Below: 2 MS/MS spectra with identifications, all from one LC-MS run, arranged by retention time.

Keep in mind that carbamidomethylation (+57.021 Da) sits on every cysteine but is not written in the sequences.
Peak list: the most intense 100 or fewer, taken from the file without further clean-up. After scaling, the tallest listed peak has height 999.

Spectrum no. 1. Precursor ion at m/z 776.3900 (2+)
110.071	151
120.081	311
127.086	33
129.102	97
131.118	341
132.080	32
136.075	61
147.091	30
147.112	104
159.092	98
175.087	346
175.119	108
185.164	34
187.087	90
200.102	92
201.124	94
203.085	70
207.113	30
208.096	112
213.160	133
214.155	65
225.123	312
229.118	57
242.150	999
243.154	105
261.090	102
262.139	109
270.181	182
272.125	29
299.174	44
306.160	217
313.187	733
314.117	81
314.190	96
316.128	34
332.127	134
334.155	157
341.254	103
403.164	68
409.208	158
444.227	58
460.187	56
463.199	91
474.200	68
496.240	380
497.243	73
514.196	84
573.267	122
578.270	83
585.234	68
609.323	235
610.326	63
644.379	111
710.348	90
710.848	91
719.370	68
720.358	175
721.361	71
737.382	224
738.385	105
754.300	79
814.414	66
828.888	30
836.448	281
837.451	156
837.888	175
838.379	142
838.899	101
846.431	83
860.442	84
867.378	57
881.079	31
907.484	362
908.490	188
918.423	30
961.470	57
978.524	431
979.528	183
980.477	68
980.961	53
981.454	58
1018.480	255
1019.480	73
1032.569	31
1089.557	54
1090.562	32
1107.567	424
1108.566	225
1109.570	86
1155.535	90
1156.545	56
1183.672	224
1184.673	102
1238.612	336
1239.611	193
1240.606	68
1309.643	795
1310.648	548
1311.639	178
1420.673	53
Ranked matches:
- IQAMEAAVQLSFDK via the M+1 peak | 90%
Fragment matches: 242.15 b2, 1309.64 y12, 313.19 b3, 1310.65 y12 iso1, 978.52 y9, 1107.57 y10, 496.24 y4, 907.48 y8, 1238.61 y11, 225.12 b2-NH3, 120.08 imm F, 836.45 y7, 609.32 y5, 1108.57 y10 iso1, 737.38 y6, 1239.61 y11 iso1, 908.49 y8 iso1, 979.53 y9 iso1, 720.36 y6-NH3, 409.21 y3, 837.45 y7 iso1, 332.13 int. AME, 573.27 b5, 262.14 y2, 738.39 y6 iso1, 243.15 b2 iso1, 147.11 y1, 261.09 int. ME, 129.10 y1-H2O, 314.19 b3 iso1, 201.12 int. LS, 200.10 int. QA, 710.85 y13-NH3++, 710.35 y13-H2O++, 1109.57 y10 iso2, 314.12 int. AME-H2O, 497.24 y4 iso1, 721.36 y6-NH3 iso1, 203.09 int. AM, 719.37 y6-H2O, 403.16 int. AMEA, 1240.61 y11 iso2, 814.41 b8, 214.16 a2, 610.33 y5 iso1, 444.23 b4, 460.19 int. QAME, 1089.56 y10-H2O, 1420.67 y13-NH3, 1090.56 y10-H2O iso1, 272.13 int. EAA

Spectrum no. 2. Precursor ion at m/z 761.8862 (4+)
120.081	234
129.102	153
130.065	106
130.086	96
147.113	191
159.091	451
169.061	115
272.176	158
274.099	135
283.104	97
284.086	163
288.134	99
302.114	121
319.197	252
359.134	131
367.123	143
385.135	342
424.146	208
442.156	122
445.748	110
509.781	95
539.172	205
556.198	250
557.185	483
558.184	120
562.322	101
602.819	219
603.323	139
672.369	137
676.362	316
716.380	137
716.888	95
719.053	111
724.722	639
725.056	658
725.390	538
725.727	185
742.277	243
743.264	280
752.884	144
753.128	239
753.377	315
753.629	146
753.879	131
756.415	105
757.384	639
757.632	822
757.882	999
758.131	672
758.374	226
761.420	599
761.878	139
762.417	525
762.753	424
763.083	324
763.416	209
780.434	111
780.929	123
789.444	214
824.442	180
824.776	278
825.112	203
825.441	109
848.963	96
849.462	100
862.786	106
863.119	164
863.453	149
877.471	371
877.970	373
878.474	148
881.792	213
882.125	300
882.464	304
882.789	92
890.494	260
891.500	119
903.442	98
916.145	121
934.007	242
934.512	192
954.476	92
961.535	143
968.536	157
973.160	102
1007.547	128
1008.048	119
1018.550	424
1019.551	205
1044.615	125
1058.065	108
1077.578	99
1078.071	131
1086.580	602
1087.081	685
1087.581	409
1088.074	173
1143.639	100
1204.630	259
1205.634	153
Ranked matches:
- QGDTGDWIGTFLGHKGAVWGATLNKDATK | 99%
Fragment matches: 757.88 parent-NH3++++ iso1, 757.63 parent-NH3++++, 1087.08 y21++ iso1, 758.13 parent-NH3++++ iso2, 725.06 y21+++ iso1, 724.72 y21+++, 757.38 parent-H2O++++, 1086.58 y21++, 725.39 y21+++ iso2, 557.19 b6-NH3, 159.09 imm W, 1018.55 y10, 1087.58 y21++ iso2, 877.97 y17++ iso1, 877.47 y17++, 385.14 b4-NH3, 676.36 y6, 882.46 y25+++ iso2, 882.13 y25+++ iso1, 743.26 b7-NH3, 824.78 y23+++ iso1, 890.49 y8, 1204.63 y11, 319.20 y3, 556.20 b6-H2O, 742.28 b7-H2O, 934.01 y18++, 120.08 imm F, 602.82 y11++, 789.44 y7, 881.79 y25+++, 1019.55 y10 iso1, 825.11 y23+++ iso2, 934.51 y18++ iso1, 147.11 y1, 725.73 y21+++ iso3, 824.44 y23+++, 1088.07 y21++ iso3, 863.12 y24+++ iso1, 284.09 b3-NH3, 129.10 y1-H2O, 1205.63 y11 iso1, 863.45 y24+++ iso2, 878.47 y17++ iso2, 961.54 y9, 603.32 y11++ iso1, 716.38 y14++, 359.13 int. GDW, 1078.07 y21-H2O++ iso1, 1007.55 y19++, 780.93 y15++ iso1, 442.16 b5-NH3, 302.11 int. DW, 558.18 b6-NH3 iso1, 891.50 y8 iso1, 1008.05 y19++ iso1, 169.06 b2-NH3, 780.43 y15++, 445.75 y8++, 825.44 y23+++ iso3, 1058.07 y20++, 862.79 y24+++, 562.32 y5, 849.46 y16++ iso1, 1077.58 y21-H2O++, 283.10 b3-H2O, 130.09 y1-NH3, 848.96 y16++, 716.89 y14++ iso1, 509.78 y10++

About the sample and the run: The sample under study is from Homo sapiens. The proteins underwent trypsin digestion. The fragmentation method was HCD.